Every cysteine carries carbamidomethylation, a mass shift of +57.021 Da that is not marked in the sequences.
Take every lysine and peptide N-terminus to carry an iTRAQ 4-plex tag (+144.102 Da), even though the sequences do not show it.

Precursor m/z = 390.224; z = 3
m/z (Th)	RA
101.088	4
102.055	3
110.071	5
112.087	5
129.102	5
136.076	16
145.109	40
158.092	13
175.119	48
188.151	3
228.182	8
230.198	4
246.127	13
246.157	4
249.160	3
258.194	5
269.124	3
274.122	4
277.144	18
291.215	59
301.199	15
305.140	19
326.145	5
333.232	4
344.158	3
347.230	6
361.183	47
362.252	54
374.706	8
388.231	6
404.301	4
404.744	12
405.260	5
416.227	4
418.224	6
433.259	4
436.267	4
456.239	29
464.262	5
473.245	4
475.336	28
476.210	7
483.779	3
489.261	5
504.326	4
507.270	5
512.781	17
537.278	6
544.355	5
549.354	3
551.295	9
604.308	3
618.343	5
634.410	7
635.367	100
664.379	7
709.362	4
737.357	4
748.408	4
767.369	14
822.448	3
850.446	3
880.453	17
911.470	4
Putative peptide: IYKDGER [99%]
Mods: only the fixed ones; Elemental formula: C46[13C]6H85N13[15N]2O15; Calculated mass: 1167.6492 Da; Source protein: cAMP-dependent protein kinase type II-alpha regulatory subunit (Prkar2a, P12367); Measured neutral mass: 1167.650 Da; Residues whose order the peaks leave open: none
Assigned peaks:
102.06,Imm-E
112.09,Imm-R-NH3
136.08,Imm-Y
145.11,cleaved tag
158.09,y1-NH3
175.12,y1
230.20,a1
258.19,b1
344.16,y3-NH3
347.23,b3²⁺
361.18,y3
374.71,y5²⁺
404.74,b4²⁺
433.26,b5²⁺
456.24,y6²⁺
476.21,y4
489.26,b6-NH3²⁺
551.30,internal YKD
748.41,y5
911.47,y6

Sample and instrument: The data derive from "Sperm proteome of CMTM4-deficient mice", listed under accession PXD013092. The sample originates from Mus musculus. Conditions of this sample: material: sperm; itraq mix: Cmtm4 knockout and wild type. The digestion used trypsin. Acquisition instrument: Q Exactive.